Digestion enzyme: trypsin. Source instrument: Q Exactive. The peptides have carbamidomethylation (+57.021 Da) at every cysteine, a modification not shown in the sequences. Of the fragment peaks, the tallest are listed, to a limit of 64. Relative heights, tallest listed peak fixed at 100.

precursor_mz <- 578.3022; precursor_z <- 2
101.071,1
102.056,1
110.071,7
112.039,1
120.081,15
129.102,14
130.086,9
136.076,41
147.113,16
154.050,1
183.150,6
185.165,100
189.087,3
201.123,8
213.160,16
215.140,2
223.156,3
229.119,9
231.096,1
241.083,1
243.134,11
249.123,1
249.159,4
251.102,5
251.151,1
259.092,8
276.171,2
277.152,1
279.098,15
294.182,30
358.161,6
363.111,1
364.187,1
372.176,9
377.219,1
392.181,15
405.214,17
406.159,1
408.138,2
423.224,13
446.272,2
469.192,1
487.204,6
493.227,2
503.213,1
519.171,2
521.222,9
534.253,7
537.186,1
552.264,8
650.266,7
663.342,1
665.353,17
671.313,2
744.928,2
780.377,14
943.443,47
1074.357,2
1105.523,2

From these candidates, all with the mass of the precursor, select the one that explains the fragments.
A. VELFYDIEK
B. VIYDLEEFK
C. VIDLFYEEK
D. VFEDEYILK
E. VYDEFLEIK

The answer is VIYDLEEFK, option B. Match counts for b and y ions: 2 for A, 8 for B, 3 for C, 1 for D and 1 for E.

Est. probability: 0.99
Explained peaks: Imm-E (102.06) | Imm-F (120.08) | y1-H2O+ (129.10) | y1-NH3+ (130.09) | Imm-Y (136.08) | y1+ (147.11) | a2+ (185.17) | internal DL-CO (201.12) | b2+ (213.16) | internal LE-CO (215.14) | internal DL (229.12) | internal EE-CO (231.10) | internal EE-H2O (241.08) | internal LE (243.13) | internal YD-CO (251.10) | internal EE (259.09) | y2-H2O+ (276.17) | y2-NH3+ (277.15) | internal YD (279.10) | y2+ (294.18) | internal DLE (358.16) | internal LEE (372.18) | internal IYD (392.18) | y3-H2O+ (405.21) | internal EEF (406.16) | y3+ (423.22) | internal DLEE (487.20) | internal YDLE (521.22) | y4-H2O+ (534.25) | y4+ (552.26) | y5+ (665.35) | y6+ (780.38) | y7+ (943.44)